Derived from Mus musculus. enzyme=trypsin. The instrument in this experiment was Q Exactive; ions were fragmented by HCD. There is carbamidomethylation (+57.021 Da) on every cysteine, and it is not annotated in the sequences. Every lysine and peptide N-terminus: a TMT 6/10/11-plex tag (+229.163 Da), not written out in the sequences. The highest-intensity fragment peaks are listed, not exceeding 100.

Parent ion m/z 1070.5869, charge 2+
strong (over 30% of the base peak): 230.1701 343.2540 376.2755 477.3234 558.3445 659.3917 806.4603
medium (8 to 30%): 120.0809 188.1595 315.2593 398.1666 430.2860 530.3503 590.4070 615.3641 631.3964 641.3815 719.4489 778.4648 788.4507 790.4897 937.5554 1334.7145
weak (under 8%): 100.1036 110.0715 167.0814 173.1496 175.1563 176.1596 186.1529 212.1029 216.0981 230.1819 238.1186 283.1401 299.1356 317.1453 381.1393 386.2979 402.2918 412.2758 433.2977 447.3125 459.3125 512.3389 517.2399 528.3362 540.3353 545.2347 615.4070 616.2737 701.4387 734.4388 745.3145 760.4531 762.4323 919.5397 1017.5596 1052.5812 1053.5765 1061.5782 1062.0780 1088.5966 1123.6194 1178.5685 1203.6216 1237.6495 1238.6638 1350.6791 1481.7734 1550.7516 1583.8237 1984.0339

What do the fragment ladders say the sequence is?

Given a precursor m/z of 1070.5869 and a charge of 2+, the neutral mass equals 2139.159 Da.

The y series is read from the C-terminus and starts from water plus a proton (19.018):
y1 376.2755: +357.2577 = K(+229.16)
y2 477.3234: +101.0479 = T
y3 590.4070: +113.0836 = L/I
y4 719.4489: +129.0419 = E
y5 790.4897: +71.0408 = A
y6 937.5554: +147.0657 = F
y7 1052.5812: +115.0258 = D
y8 1123.6194: +71.0382 = A
y10 1334.7145: +211.0951 = possibly N + P
y11 1481.7734: +147.0589 = F
From the last y ion up to MH+: 658.39 = an open gap

b series, N-terminal residue first, counted from a proton (1.007):
b1 343.2540: +342.2467 = L/I with the terminal +229.16
b2 430.2860: +87.0320 = S
b3 558.3445: +128.0585 = Q
b4 659.3917: +101.0472 = T
b5 806.4603: +147.0686 = F
b7 1017.5596: +211.0993 = possibly N + P
b8 1088.5966: +71.0370 = A
b9 1203.6216: +115.0250 = D
b10 1350.6791: +147.0575 = F

That gives LSQTF(211.0993 Da)ADFAELTK; these steps do not settle the rest. Read L as L or I.

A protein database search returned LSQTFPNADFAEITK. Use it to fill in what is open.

- PN: calculated 211.096, observed 211.0993
Total: 2139.162 Da calculated, 2139.159 Da from the precursor.

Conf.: 99%
Fragment ions: {"376.2755": "y1", "477.3234": "y2", "590.4070": "y3", "719.4489": "y4", "790.4897": "y5", "937.5554": "y6", "1052.5812": "y7", "1123.6194": "y8", "1334.7145": "y10", "1481.7734": "y11", "343.2540": "b1", "430.2860": "b2", "558.3445": "b3", "659.3917": "b4", "806.4603": "b5", "1017.5596": "b7", "1088.5966": "b8", "1203.6216": "b9", "1350.6791": "b10", "459.3125": "y2-18", "701.4387": "y4-18", "919.5397": "y6-18", "412.2758": "b2-18", "540.3353": "b3-18", "641.3815": "b4-18", "788.4507": "b5-18", "315.2593": "a1", "402.2918": "a2", "530.3503": "a3", "631.3964": "a4", "778.4648": "a5", "1061.5782": "p-18(2+)", "1062.0780": "p-17(2+)", "212.1029": "int. PN", "216.0981": "int. SQ", "283.1401": "int. PNA", "299.1356": "int. SQT-18", "317.1453": "int. SQT", "398.1666": "int. PNAD", "545.2347": "int. PNADF", "616.2737": "int. PNADFA", "120.0809": "imm F", "230.1701": "tag ion", "1053.5765": "y7 M+1"}